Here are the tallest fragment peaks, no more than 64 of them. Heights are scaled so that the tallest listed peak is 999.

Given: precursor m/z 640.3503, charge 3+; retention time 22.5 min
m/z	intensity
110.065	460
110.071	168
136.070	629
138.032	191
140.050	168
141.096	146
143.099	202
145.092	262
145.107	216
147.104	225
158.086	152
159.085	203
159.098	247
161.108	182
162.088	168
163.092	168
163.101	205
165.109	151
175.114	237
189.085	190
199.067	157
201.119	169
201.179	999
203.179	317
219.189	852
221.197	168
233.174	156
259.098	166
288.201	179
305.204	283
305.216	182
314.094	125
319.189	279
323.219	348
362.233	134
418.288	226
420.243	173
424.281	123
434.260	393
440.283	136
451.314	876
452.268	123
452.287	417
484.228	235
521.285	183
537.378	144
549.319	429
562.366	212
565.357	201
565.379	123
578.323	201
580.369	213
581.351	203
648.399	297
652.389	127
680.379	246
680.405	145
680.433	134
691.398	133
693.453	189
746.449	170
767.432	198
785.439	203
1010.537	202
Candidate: (itraq8)-FLDSQDSELEK(itraq8)
Estimated confidence: 99%
Chemical formula: C70[13C]14H135N19[15N]2O29 | Calculated monoisotopic mass: 1918.0145 Da | Intensity explained: 10%
Assignments: {"b(1)": 452.287, "y(2)": 580.369, "b(4)": 767.432, "y(3)": 693.453, "intact tag": 305.216, "b(3)": 680.405, "a(2)": 537.378, "b(2)": 565.379}

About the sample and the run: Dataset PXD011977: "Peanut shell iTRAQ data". The sample analysed here came from Arachis hypogaea. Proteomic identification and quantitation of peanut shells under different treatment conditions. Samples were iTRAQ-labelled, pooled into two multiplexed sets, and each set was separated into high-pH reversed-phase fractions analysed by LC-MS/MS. Recorded for this sample: run type: fraction series; material: shell; extract: high-pH reversed-phase peptide fraction; itraq channels: mixed treatment conditions. Proteins were proteolysed with trypsin. The mass spectrometer used for acquisition was TripleTOF 5600.